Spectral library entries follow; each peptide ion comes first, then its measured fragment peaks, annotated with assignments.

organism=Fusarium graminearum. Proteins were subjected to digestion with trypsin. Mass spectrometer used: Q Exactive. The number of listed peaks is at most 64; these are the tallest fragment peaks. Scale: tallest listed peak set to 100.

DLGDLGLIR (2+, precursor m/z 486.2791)
70.066 4
72.082 4
84.082 2
86.097 39 Imm-L/I
88.040 4 a1
98.024 1
110.072 2
120.081 3
129.103 2
130.086 1
136.077 1
141.103 3
147.114 1
156.102 3
158.093 1 y1-NH3
175.120 9 y1
183.113 6
184.097 2
185.165 2
201.124 100 a2
229.097 1
229.119 14 b2
271.177 3 y2-NH3
272.174 2
284.197 1 internal LGL
286.139 5 b3
288.204 3 y2
343.163 2 internal GDLG
401.168 4 b4
401.289 2 y3
441.284 2 y4-NH3
456.247 2
458.310 17 y4
571.395 29 y5
686.424 6 y6
725.436 1 y7-H2O
743.443 44 y7
757.494 3
866.516 1
Match probability: 0.99

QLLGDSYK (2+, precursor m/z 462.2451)
70.066 7
72.082 12
73.048 13
83.061 4
84.045 10 Imm-Q-NH3
84.082 17 Imm-K-NH3
86.097 100 Imm-L/I
91.058 2
92.283 2
101.072 7 a1
110.072 3
120.081 14
129.066 4
129.103 20 y1-H2O
130.087 16 y1-NH3
136.076 23 Imm-Y
141.066 4
143.118 2 internal LG-CO
147.102 2
147.113 27 y1
149.045 10
167.056 4
169.134 3
171.113 3 internal LG
175.120 2
177.102 2
185.165 5
196.145 31
197.129 30
199.181 2
210.026 3
214.156 22 a2
218.150 2
223.064 2
223.108 5
224.140 17 b2-H2O
225.044 3
225.123 4 b2-NH3
242.151 5 b2
260.088 2 internal GDS
286.141 3 internal LGD
292.168 2 y2-H2O
310.177 12 y2
337.224 4 b3-H2O
338.207 2 b3-NH3
341.019 24
341.676 3 y6^2
359.029 54
373.173 3 internal LGDS
377.147 4
397.209 18 y3
405.141 3
429.090 19
453.242 19 p-H2O^2
490.230 3
508.244 3
509.273 10 b5-H2O
512.236 5 y4
551.244 2 y5-H2O
569.258 45 y5
578.291 4
596.308 7 b6-H2O
682.342 29 y6
795.427 2 y7
Match probability: 0.99

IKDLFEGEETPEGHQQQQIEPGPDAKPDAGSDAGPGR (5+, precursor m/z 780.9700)
270.108 7 internal GPD
284.124 8 internal PEG
321.156 5 y7-H2O^2
341.146 9 internal GPDA
357.213 4 b3
367.162 12 internal PGPD
386.215 9 y4
403.183 5
411.698 5
412.222 4 internal PDAK
438.198 10 internal PGPDA
457.253 25 y5
467.210 5
470.893 4 y15^3
500.230 4 y11^2
522.251 24 y17^3
549.239 4
566.295 18 internal PGPDAK
572.281 5 y6
581.785 4 b10^2
599.797 7 y13^2
617.368 4 b5
650.304 4
698.998 5 b18^3
705.836 17 y15^2
716.331 5 y8
728.373 13
734.346 17 y16^2
746.412 6 b6
773.865 4 y17-H2O^2
778.362 4
782.873 100 y17^2
787.371 18 y9
805.356 7
822.392 5
838.388 13
847.392 9 y18^2
902.401 5 y10
903.942 4 y19^2
913.777 3
914.100 6
919.934 9 b16^2
932.472 6 b8
933.421 13
975.458 3 b17-NH3^2
983.960 13 b17^2
984.461 18 b17^2 isotope
992.475 5
999.451 76 y11
1034.470 3
1039.482 6 b18-NH3^2
1046.504 3
1047.995 25 b18^2
1061.520 9 b9
1104.540 4 b19^2
1105.036 9 b19^2 isotope
1108.499 4
1127.548 8 y12
1162.566 12 b10
1169.061 4 b20^2
1169.558 6 b20^2 isotope
1175.544 6
1198.586 7 y13
1301.665 6
Match probability: 0.99

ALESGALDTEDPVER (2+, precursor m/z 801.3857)
129.103 5
157.134 39 a2
175.119 17 y1
185.129 34 b2
199.181 29
213.160 4
216.098 6 internal SGA
217.082 4 internal ES
227.176 22
243.135 5 internal LE
244.166 9
256.094 3
258.109 4
276.168 3
287.136 5 y2-NH3
299.135 5
311.172 4
314.172 9 b3
326.245 5
327.131 12
345.141 5 internal ESGA
398.168 4
401.207 4 b4
401.287 6
405.212 6
412.220 4
415.183 5
416.179 5
429.248 7
440.214 5 b5-H2O
458.227 5 b5
483.258 5 y4-NH3
484.241 6
487.231 4
500.284 100 y4
511.252 7 b6-H2O
528.262 4
529.263 10 b6
615.310 12 y5
629.367 4
716.395 8
744.351 11 y6
827.430 6
844.456 6
845.400 32 y7
942.422 5 y8-H2O
957.546 7
960.430 58 y8
973.463 36
1073.513 43 y9
1086.583 4
1102.505 4 b11
1144.554 15 y10
1159.528 9
1160.533 9
1173.619 4
1201.571 25 y11
1274.555 10
1288.610 37 y12
1373.630 6
1374.650 9
1375.689 7
1399.641 5 y13-H2O
1417.649 10 y13
Match probability: 0.99

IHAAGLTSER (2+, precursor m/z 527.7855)
74.061 17 Imm-T
84.045 11 Imm-E-H2O
84.082 22
86.097 27 Imm-L/I
88.040 3
101.072 13 internal AG-CO
102.056 6 Imm-E
110.072 53 Imm-H
112.088 4 Imm-R-NH3
119.082 21
120.081 10
129.066 3 internal AG
129.103 25
130.066 3
130.087 8
136.076 17
138.067 4
147.113 14
155.082 4
157.134 10
158.093 4 y1-NH3
160.043 4
166.062 45
175.119 17 y1
178.134 6
181.110 4 internal HA-CO
183.150 3
185.129 4
192.017 3
195.076 6
202.119 3
209.104 21 internal HA
212.103 3
218.150 6
223.157 15 a2
230.114 27
234.124 23
242.151 3 internal AGL
244.169 4
251.151 60 b2
252.101 3
258.147 4
272.172 12
304.179 3 b3-H2O
322.189 18 b3
358.174 3
362.726 5
374.168 4 y3-NH3
377.715 4
393.225 5 b4
399.236 8
404.227 9
471.245 49 y9^2
492.246 3 y4
500.285 20
537.325 4
600.348 5
662.351 16 y6
697.401 44
733.387 47 y7
804.423 100 y8
808.444 6
825.457 14
870.447 4
Match probability: 0.99